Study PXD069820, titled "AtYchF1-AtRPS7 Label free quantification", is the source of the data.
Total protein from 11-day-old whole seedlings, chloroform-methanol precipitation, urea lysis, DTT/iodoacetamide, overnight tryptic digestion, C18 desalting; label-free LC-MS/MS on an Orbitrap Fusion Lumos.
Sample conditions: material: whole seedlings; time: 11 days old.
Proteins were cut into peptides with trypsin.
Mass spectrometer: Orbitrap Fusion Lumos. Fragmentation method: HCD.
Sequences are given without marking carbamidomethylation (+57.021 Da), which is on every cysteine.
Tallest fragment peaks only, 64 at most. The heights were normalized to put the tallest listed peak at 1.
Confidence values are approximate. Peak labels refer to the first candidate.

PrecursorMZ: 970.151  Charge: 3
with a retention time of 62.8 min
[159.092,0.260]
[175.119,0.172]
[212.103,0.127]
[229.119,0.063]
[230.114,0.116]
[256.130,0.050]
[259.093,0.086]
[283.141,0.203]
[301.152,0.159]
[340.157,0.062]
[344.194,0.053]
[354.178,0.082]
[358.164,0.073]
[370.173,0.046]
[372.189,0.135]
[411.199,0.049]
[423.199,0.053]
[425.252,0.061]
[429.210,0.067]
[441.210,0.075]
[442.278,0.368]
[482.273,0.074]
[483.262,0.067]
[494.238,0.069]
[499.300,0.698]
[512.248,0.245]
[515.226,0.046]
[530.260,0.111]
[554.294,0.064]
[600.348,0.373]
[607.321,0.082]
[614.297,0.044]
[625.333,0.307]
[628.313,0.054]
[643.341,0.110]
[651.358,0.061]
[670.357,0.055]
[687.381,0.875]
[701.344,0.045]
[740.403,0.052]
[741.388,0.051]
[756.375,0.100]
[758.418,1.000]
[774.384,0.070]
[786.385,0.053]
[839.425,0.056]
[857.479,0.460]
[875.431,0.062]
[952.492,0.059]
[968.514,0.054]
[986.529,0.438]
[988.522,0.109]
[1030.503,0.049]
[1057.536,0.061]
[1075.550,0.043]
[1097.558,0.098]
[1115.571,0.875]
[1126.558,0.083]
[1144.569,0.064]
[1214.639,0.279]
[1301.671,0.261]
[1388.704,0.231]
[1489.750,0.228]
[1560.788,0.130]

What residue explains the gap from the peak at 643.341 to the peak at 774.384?
Difference 131.043, in line with methionine (M) (residue mass 131.040).

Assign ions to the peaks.
- imm W, 159.092
- y1, 175.119
- b3-H2O, 212.103
- int VE, 229.119
- b3, 230.114
- int TGP, 256.130
- int EE, 259.093
- b4-H2O, 283.141
- b4, 301.152
- y7^2+, 344.194
- b5-H2O, 354.178
- int VEE, 358.164
- b5, 372.189
- b6-H2O, 411.199
- y4-NH3, 425.252
- b6, 429.210
- y4, 442.278
- y5-NH3, 482.273
- y5, 499.300
- b7-H2O, 512.248
- b7, 530.260
- y6, 600.348
- b8-H2O, 625.333
- b8, 643.341
- y7-NH3, 670.357
- y7, 687.381
- y8-H2O, 740.403
- y8-NH3, 741.388
- b9-H2O, 756.375
- y8, 758.418
- b9, 774.384
- y9, 857.479
- b10, 875.431
- y10-H2O, 968.514
- y10, 986.529
- b11, 988.522
- b12-H2O, 1057.536
- b12, 1075.550
- y11-H2O, 1097.558
- y11, 1115.571
- b13-H2O, 1144.569
- y12, 1214.639
- y13, 1301.671
- y14, 1388.704
- y15, 1489.750
- y16, 1560.788

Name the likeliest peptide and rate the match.
AASAAGTIMTLSSWATSSVEEVASTGPGIR (0.99)